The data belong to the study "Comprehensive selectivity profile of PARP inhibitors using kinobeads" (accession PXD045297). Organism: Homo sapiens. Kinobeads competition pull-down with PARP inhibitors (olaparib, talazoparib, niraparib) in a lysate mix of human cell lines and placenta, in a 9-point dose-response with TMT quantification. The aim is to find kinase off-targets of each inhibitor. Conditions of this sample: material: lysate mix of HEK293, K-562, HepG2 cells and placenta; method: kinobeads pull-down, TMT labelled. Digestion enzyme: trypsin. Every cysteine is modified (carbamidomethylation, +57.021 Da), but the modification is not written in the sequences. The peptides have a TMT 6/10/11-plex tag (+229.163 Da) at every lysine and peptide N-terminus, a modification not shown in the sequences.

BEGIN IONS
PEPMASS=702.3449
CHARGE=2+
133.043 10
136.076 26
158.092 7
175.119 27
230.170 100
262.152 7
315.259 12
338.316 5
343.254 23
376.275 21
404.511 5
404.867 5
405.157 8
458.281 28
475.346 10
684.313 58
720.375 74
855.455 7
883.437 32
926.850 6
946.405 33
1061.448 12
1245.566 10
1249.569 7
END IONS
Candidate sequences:
1) LDFDYVCSR - 0.99
PTMs: only the fixed ones
Elemental formula: C59[13C]4H95N14[15N]O19S
Share of listed intensity explained: 85%
Cleavages seen: 6 of 8
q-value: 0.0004
Taxon: Homo sapiens
Neutral mass: 1402.675 Da
Explained peaks: {"imm(C(cam))": 133.043, "imm(Y)": 136.076, "y_1-NH3": 158.092, "y_1": 175.119, "cleaved tag": 230.170, "y_2": 262.152, "a_1": 315.259, "b_1": 343.254, "y_3-NH3": 405.157, "b_2": 458.281, "y_5": 684.313, "b_4": 720.375, "b_5": 883.437, "y_7": 946.405, "y_8": 1061.448}